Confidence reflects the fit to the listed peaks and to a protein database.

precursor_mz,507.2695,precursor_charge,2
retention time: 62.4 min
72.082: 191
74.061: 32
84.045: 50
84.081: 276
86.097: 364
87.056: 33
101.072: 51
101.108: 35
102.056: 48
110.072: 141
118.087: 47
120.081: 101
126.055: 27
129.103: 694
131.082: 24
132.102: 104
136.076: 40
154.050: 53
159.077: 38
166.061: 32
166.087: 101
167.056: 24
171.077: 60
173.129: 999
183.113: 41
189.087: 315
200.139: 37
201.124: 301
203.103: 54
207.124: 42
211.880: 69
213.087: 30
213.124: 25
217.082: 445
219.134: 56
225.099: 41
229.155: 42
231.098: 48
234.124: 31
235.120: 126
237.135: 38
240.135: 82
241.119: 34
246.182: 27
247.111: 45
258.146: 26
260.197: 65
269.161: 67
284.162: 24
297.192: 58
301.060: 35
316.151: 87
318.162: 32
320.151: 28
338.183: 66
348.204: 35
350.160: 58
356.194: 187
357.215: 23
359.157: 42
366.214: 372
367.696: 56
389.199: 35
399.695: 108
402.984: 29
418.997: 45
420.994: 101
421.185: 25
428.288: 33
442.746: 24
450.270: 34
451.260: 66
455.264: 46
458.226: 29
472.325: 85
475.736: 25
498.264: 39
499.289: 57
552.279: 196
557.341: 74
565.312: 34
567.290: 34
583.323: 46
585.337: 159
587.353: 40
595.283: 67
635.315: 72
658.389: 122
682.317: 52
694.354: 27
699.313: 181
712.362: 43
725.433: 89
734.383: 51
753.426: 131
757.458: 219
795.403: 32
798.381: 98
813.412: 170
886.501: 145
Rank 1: SLTEQVHSL
Reliability: firm
PTMs: none | Molecular formula: C43H72N12O16 | Precursor mass error: +5.4 ppm | Intensity explained: 33% | Bonds covered: 7 of 8 | Taxon: Homo sapiens | Observed mass: 1012.524 Da
Annotation: V immonium at 72.082 | T immonium at 74.061 | E-H2O immonium at 84.045 | L/I immonium at 86.097 | Q immonium at 101.072 | E immonium at 102.056 | H immonium at 110.072 | y1 at 132.102 | a2 at 173.129 | b2-H2O at 183.113 | b2 at 201.124 | y2 at 219.134 | b3-H2O at 284.162 | y3-H2O at 338.183 | y3 at 356.194 | int(TEQ) at 359.157 | b7-H2O++ at 389.199 | y4 at 455.264 | int(TEQV) at 458.226 | p-H2O++ at 498.264 | y5-H2O at 565.312 | y5 at 583.323 | y6-H2O at 694.354 | y6 at 712.362 | b7 at 795.403 | y7 at 813.412
Apparently also in the isolation window: SEVM(+15.99)GEPHL (2+, m/z 507.73): b2 at 217.082 | y2 at 269.161 | b3 at 316.151 | y3 at 366.214 | y5 at 552.279 | y6 at 699.313 | y7 at 798.381

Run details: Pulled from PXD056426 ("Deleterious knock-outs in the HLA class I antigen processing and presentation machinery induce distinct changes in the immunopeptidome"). The analysed material came from Homo sapiens. Sample details: strain: HAP1; material: cultured cells; extract: HLA class I immunopeptides (W6/32 immunoprecipitation). No protease digestion was performed before the peptides were measured. Which instrument and fragmentation? Q Exactive HF and HCD.